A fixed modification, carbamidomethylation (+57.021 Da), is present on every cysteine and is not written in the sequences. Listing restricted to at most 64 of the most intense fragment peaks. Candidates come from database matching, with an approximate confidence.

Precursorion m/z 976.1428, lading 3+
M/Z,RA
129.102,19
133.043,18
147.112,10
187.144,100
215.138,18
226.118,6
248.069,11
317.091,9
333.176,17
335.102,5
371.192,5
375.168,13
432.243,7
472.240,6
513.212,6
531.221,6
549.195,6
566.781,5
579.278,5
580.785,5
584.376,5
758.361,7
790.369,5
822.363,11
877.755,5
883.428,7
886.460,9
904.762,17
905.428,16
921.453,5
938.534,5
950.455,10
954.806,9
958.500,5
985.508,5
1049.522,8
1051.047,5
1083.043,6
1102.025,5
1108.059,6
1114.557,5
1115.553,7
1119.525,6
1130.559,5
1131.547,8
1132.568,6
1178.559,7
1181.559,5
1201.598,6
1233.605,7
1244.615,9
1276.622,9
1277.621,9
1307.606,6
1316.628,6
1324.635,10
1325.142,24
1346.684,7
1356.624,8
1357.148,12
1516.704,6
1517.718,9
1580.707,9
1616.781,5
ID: TICSSVDKLDKVSWEEVKNEM(+15.99)VGEK
Probability: 0.99
Mods: oxidation on M21
Formula: C124H204N32O45S2
Intensity explained: 67%
Bonds covered: 13 of 24
Protein: Histidine--tRNA ligase, cytoplasmic (HARS1, P12081)
Protein positions: 233-257
Taxon: Homo sapiens
Observed mass: 2925.407 Da
Order not fixed by the main ion series: T1-I2, S4-D10, K11-V12, S13-W14, N19-E20, G23-E24
Fragment matches:
187.14  a2
1325.14  y23-CH4SO^2 isotope
129.10  y1-H2O
133.04  imm(C(cam))
215.14  b2
333.18  y3
904.76  y23^3
375.17  b3
248.07  internal CS
822.36  y7
147.11  y1
950.46  y8
1324.64  y23-CH4SO^2
317.09  internal CSS-H2O
1580.71  y13
1276.62  y22^2
954.81  p-CH4SO^3
886.46  y8-CH4SO
1049.52  y9
1356.62  y23^2
1131.55  y19-NH3^2
1346.68  b12
758.36  y7-CH4SO
432.24  y4
1178.56  y10
531.22  b5-H2O
1307.61  y11
1119.53  b10
472.24  internal DKLD
579.28  y5
335.10  internal CSS
580.79  y10-H2O^2

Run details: The sample was sourced from Homo sapiens. Experimental condition: clinical group: histologically normal; time: fetal; material: testis; extract: basic reversed-phase peptide fractionation; method: basic reversed-phase fractionation, LTQ Orbitrap Elite; fraction: 04. The digesting enzyme was trypsin. Fragmentation method: HCD.